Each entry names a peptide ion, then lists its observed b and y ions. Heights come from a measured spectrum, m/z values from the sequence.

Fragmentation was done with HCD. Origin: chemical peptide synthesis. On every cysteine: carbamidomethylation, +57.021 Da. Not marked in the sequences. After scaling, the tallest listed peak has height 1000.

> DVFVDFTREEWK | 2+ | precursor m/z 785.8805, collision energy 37
(147.1128,220) = y1
(215.1026,990) = b2
(333.1921,300) = y2
(362.1711,520) = b3
(462.2347,40) = y3
(498.2509,50) = y7++
(555.7643,50) = y8++
(591.2773,40) = y4
(605.2986,90) = y9++
(678.8328,130) = y10++
(747.3784,80) = y5
(848.4261,200) = y6
(980.4836,30) = b8
(995.4945,570) = y7
(1109.5262,60) = b9
(1110.5215,1000) = y8
(1209.5898,530) = y9
(1238.5688,260) = b10
(1356.6583,330) = y10
(1424.6481,20) = b11

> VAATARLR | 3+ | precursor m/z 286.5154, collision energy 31
(171.1128,60) = b2
(175.1190,330) = y1
(258.1743,30) = y4++
(288.2030,110) = y2
(308.6981,120) = y5++
(344.2166,460) = y6++
(379.7352,1000) = y7++
(444.3041,10) = y3
(515.3412,40) = y4
(616.3889,60) = y5
(687.4260,20) = y6

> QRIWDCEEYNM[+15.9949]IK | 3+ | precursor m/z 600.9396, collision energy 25
(147.1128,280) = y1
(260.1969,140) = y2
(285.1670,130) = b2
(342.6729,150) = y5++
(350.1823,150) = b5++
(398.2510,150) = b3
(407.1942,40) = y6++
(407.2323,70) = y3
(430.1976,150) = b6++
(471.7155,70) = y7++
(494.7189,180) = b7++
(521.2752,540) = y4
(551.7308,210) = y8++
(559.2402,190) = b8++
(584.3303,300) = b4
(684.3385,1000) = y5
(697.7933,50) = b10++
(699.3573,640) = b5
(702.2839,60) = y10++
(771.3110,110) = b11++
(813.3811,850) = y6
(859.3879,180) = b6
(942.4237,430) = y7
(988.4305,170) = b7
(1102.4543,100) = y8
(1117.4731,170) = b8

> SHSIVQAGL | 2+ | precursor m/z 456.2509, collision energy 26
(132.1019,1000) = y1
(189.1234,1000) = y2
(225.0982,130) = b2
(260.1605,270) = y3
(262.6450,60) = b5++
(312.1302,110) = b3
(326.6743,320) = b6++
(362.1928,330) = b7++
(388.2191,70) = y4
(390.7036,140) = b8++
(425.2143,270) = b4
(524.2827,550) = b5
(652.3413,770) = b6
(723.3784,600) = b7
(780.3999,640) = b8

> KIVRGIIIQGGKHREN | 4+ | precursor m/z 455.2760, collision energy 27
(278.1353,100) = y4++
(463.2336,50) = y8++
(519.7756,100) = y9++
(526.3058,500) = y14+++
(555.2634,150) = y4
(564.0005,1000) = y15+++
(576.3176,50) = y10++

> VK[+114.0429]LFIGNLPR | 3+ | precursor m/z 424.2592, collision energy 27
(136.5895,10) = y2++
(175.1190,70) = y1
(193.1315,10) = y3++
(250.1530,20) = y4++
(272.1717,390) = y2
(278.6637,10) = y5++
(301.6867,10) = b4++
(335.2057,20) = y6++
(342.2136,30) = b2
(385.2558,160) = y3
(455.2976,70) = b3
(499.2987,290) = y4
(500.3029,70) = b8++
(556.3202,1000) = y5
(586.3510,10) = y9++
(602.3660,530) = b4
(669.4042,100) = y6
(715.4501,50) = b5
(772.4716,50) = b6
(816.4727,20) = y7
(886.5145,50) = b7

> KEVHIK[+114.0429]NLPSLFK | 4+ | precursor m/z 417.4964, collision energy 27
(147.1128,230) = y1
(204.1363,40) = y3++
(247.6397,40) = b4++
(294.1812,490) = y2
(296.1787,600) = y5++
(357.2133,70) = b3
(359.5452,50) = b8+++
(391.8961,70) = b9+++
(407.2653,250) = y3
(425.2507,140) = b6++
(437.5908,50) = y10+++
(482.2722,340) = b7++
(494.2973,930) = y4
(530.8111,160) = y8++
(538.8142,620) = b8++
(591.3501,1000) = y5
(607.3562,180) = b5
(630.8566,30) = b10++
(849.4941,40) = b6
(963.5370,60) = b7

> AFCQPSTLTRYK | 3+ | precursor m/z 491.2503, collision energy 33
(147.1128,50) = y1
(219.1128,180) = b2
(284.1661,20) = y4++
(310.1761,30) = y2
(340.7081,20) = y5++
(379.1435,80) = b3
(391.2320,20) = y6++
(434.7480,30) = y7++
(466.2773,40) = y3
(483.2744,420) = y8++
(507.2020,20) = b4
(547.3036,30) = y9++
(567.3250,230) = y4
(627.3190,240) = y10++
(680.4090,150) = y5
(700.8532,40) = y11++
(781.4567,220) = y6
(868.4887,220) = y7
(965.5414,1000) = y8
(1093.6000,30) = y9

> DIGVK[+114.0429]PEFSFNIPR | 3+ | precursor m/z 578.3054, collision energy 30
(175.1190,40) = y1
(229.1183,320) = b2
(272.1717,250) = y2
(286.1397,240) = b3
(323.6872,30) = y5++
(367.2032,20) = y6++
(385.2082,50) = b4
(385.2558,90) = y3
(440.7374,10) = y7++
(499.2987,330) = y4
(553.7851,150) = y9++
(627.3461,50) = b5
(646.3671,260) = y5
(674.8541,800) = y10++
(724.3988,20) = b6
(733.3992,320) = y6
(752.8990,100) = y12++
(853.4414,40) = b7
(880.4676,180) = y7
(1000.5098,10) = b8
(1009.5101,70) = y8
(1087.5419,20) = b9
(1106.5629,1000) = y9
(1348.7008,10) = y10